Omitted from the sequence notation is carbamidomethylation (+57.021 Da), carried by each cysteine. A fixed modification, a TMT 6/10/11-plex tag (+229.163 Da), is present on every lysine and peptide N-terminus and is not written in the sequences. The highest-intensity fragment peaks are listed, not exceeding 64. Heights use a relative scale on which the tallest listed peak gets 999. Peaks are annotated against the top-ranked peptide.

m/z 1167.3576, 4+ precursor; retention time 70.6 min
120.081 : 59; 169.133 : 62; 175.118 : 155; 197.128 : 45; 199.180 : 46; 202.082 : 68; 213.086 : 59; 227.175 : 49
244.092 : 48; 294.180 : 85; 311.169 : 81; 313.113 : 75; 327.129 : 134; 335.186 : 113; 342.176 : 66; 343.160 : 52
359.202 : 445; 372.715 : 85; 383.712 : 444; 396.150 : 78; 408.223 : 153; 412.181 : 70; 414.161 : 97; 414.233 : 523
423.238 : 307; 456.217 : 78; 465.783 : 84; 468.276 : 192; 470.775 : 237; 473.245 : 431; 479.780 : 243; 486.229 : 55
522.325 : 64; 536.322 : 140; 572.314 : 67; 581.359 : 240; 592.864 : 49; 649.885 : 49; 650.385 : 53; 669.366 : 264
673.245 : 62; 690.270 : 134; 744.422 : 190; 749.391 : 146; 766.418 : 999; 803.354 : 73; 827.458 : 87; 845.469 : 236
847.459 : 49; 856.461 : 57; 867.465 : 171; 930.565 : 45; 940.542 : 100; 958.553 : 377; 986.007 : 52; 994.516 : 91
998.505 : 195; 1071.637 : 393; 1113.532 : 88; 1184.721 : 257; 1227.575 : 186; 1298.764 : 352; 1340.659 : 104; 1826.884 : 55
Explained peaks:
120.081,imm. F
169.133,int(PV-28)
175.118,y(1)
197.128,int(PV)
199.180,int(LI-28)
202.082,int(NS)
213.086,int(PD)
227.175,int(LI)
244.092,int(DQ)
294.180,int(PPV)
311.169,int(PVN)
327.129,int(NPD)
335.186,y(6)^2
342.176,y(3)-17
343.160,int(VDQ)
359.202,y(3)
372.715,b(4)^2
383.712,y(7)^2
408.223,int(PPVN)
414.161,int(PDNS)
414.233,b(5)-18^2
423.238,b(5)^2
456.217,y(4)-17
468.276,b(2)
470.775,b(6)-18^2
473.245,y(4)
479.780,b(6)^2
536.322,b(7)^2
572.314,y(5)
581.359,b(3)
592.864,b(8)^2
649.885,b(9)^2
650.385,b(9)^2+i
669.366,y(6)
690.270,int(PDNSFE)
744.422,b(4)
749.391,y(7)-17
766.418,y(7)
827.458,b(5)-18
845.469,b(5)
847.459,b(13)-18^2
856.461,b(13)^2
867.465,y(8)
940.542,b(6)-18
958.553,b(6)
986.007,b(15)-17^2
994.516,b(15)^2
998.505,y(9)
1071.637,b(7)
1113.532,y(10)
1184.721,b(8)
1227.575,y(11)
1298.764,b(9)
1340.659,y(12)
Call: THLYTLILNPDNSFEILVDQSVVNSGNLLNDMTPPVNPSR
Match probability: 0.99
Mods: only the fixed ones
Calculated monoisotopic mass: 4665.3951 Da
Explained intensity: 93%
Bonds covered: 21 of 39
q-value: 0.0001
Protein match: Calnexin (CANX, P27824)
Protein positions: 235-274
Protein's organism: Homo sapiens
Order not shown by the fragments: T1-H2, P10-S13, F14-E15, I16-L28, P38-S39

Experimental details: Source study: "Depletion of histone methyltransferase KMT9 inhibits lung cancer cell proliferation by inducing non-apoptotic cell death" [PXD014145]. Sample origin: Homo sapiens. Digestion: trypsin. For these measurements the instrument was Q Exactive and fragmentation was done by HCD.